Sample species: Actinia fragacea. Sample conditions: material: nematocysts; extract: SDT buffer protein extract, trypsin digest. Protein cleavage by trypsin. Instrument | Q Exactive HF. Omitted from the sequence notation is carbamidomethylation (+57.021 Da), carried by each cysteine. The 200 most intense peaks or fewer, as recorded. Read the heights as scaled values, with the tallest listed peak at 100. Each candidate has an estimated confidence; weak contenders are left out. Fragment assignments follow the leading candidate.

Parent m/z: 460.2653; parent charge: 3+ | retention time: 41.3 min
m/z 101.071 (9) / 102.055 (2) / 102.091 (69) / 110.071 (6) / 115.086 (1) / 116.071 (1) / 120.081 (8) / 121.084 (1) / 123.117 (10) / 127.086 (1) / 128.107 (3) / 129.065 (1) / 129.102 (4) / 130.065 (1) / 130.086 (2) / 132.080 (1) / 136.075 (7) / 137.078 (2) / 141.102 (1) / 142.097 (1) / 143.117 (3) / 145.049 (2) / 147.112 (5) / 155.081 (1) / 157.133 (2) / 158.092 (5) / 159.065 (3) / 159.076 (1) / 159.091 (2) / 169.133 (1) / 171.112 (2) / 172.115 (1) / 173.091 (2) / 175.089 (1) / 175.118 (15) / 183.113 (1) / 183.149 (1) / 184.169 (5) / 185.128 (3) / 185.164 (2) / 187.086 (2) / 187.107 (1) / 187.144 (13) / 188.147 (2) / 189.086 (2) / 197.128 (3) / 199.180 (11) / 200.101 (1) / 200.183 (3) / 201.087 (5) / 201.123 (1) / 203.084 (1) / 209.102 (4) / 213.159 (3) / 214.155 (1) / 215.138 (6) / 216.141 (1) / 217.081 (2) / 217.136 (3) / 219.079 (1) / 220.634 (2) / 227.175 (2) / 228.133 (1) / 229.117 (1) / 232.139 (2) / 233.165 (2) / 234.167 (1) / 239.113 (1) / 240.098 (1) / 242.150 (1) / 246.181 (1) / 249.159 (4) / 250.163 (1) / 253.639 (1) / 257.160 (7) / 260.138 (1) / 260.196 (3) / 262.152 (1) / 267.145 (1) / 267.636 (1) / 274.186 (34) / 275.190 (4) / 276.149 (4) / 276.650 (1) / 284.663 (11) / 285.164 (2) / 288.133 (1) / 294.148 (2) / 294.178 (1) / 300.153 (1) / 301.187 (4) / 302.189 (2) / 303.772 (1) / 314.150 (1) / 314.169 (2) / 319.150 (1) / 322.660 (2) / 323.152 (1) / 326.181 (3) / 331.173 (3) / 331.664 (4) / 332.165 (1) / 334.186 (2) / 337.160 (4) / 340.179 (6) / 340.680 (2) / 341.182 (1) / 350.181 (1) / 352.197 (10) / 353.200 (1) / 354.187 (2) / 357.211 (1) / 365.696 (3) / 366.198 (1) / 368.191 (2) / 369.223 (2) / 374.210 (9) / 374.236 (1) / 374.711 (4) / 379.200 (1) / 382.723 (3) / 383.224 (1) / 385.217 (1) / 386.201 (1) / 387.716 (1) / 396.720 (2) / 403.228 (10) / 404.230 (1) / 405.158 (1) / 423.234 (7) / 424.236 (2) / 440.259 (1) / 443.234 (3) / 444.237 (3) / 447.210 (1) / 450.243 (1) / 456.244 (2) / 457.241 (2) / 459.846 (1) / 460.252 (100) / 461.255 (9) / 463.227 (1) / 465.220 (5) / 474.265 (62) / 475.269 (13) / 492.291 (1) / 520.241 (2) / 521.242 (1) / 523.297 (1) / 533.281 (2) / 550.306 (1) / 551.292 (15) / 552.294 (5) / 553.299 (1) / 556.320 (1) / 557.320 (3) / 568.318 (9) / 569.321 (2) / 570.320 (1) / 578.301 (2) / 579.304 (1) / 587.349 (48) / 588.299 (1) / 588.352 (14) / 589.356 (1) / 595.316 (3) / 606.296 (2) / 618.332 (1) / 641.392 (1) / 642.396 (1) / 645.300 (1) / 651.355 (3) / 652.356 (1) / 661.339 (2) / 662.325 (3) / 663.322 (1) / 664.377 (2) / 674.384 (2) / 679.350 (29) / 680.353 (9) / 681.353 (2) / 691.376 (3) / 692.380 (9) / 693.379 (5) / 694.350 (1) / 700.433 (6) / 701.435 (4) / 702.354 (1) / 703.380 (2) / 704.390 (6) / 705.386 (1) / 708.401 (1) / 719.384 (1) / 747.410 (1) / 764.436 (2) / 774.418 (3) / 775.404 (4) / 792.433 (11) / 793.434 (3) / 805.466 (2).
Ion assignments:
m/z 101.071: a2
m/z 120.081: immonium F
m/z 121.084: immonium F+i
m/z 129.065: b2
m/z 158.092: y1-NH3
m/z 175.118: y1
m/z 214.155: a3
m/z 242.150: b3
m/z 331.173: y5-H2O^2
m/z 331.664: y5-NH3^2
m/z 332.165: y5-NH3^2+i
m/z 340.179: y5^2
m/z 340.680: y5^2+i
m/z 341.182: y5^2+2i
m/z 387.716: y6-H2O^2
m/z 396.720: y6^2
m/z 587.349: b6
m/z 588.352: b6+i
m/z 589.356: b6+2i
m/z 661.339: y5-H2O
m/z 662.325: y5-NH3
m/z 663.322: y5-NH3+i
m/z 679.350: y5
m/z 680.353: y5+i
m/z 681.353: y5+2i
m/z 700.433: b7
m/z 701.435: b7+i
m/z 774.418: y6-H2O
m/z 775.404: y6-NH3
m/z 792.433: y6
m/z 793.434: y6+i
Shortlist:
- AGIVFVLNDFKR - 80%
- another sequence or form - 20%